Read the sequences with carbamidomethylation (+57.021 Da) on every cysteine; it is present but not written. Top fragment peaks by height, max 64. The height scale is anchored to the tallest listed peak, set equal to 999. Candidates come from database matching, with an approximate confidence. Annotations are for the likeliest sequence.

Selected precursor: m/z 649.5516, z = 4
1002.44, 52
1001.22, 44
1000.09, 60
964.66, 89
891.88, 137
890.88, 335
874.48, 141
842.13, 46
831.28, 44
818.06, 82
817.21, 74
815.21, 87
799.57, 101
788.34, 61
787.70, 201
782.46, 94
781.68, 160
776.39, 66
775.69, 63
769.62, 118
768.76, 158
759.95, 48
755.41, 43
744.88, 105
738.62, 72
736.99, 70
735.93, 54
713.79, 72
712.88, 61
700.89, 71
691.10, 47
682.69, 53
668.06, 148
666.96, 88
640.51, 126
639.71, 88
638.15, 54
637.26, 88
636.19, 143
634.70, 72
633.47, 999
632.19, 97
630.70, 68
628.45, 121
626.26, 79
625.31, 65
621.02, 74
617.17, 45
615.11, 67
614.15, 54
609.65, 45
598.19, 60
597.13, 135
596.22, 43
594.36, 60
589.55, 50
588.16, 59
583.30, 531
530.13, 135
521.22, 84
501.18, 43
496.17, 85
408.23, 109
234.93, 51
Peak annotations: 496.17: y4, 597.13: y5, 815.21: y7, 408.23: y7^2, 530.13: y9^2, 744.88: y19^3, 787.70: y20^3, 234.93: b2, 621.02: b6, 630.70: b11^2, 768.76: b13^2, 817.21: b14^2, 890.88: b15^2, 964.66: b16^2, 668.06: y6 or y11^2, 598.19: y5+i
Best hit: AYEDAAEEFHPYIPFFATFDSK (confident)
Formula: C124H163N25O37; Calculated mass: 2594.1642 Da; Explained intensity: 28%; Bond coverage: 10 of 21; Observed mass: 2594.177 Da

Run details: Enzyme used for proteolysis: trypsin. Precursors were fragmented using CID. Fragments were measured at unit resolution, so match them within 0.5 m/z.